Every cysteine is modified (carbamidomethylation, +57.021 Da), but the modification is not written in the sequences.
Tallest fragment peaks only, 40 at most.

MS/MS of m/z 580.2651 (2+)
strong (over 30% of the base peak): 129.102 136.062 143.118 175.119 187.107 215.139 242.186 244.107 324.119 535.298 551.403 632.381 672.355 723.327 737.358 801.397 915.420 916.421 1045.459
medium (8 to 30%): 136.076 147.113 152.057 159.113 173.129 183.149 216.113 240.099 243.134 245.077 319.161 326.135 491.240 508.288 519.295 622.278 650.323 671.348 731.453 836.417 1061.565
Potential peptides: {"(pyro)-QDPLTMNMAR": "99%"}
Modifications: cyclisation to pyroglutamate on the N-terminus; Molecular formula: C47H78N14O16S2; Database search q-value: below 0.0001; From protein: UDP-N-acetylmuramoylalanine--D-glutamate ligase (murD, Q1LIM4); Species: Cupriavidus metallidurans; Residues whose order the peaks leave open: Q1-P3, N7-A9
Interpreted peaks:
175.119 → y1
491.240 → y4
622.278 → y5
723.327 → y6
836.417 → y7
324.119 → b3
Likely interfering peptide: VSDQVIAGLMK (2+), giving y1 147.113, b2 187.107, y5 519.295, y6 632.381, y7 731.453, y10 1061.565

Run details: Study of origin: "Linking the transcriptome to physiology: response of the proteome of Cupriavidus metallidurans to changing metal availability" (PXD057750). Species sampled: Cupriavidus metallidurans CH34. The sample: medium: Tris-buffered mineral salt medium with sodium gluconate. Protein cleavage by trypsin. Peptides were fragmented with HCD and the spectra were recorded on Orbitrap Exploris 480.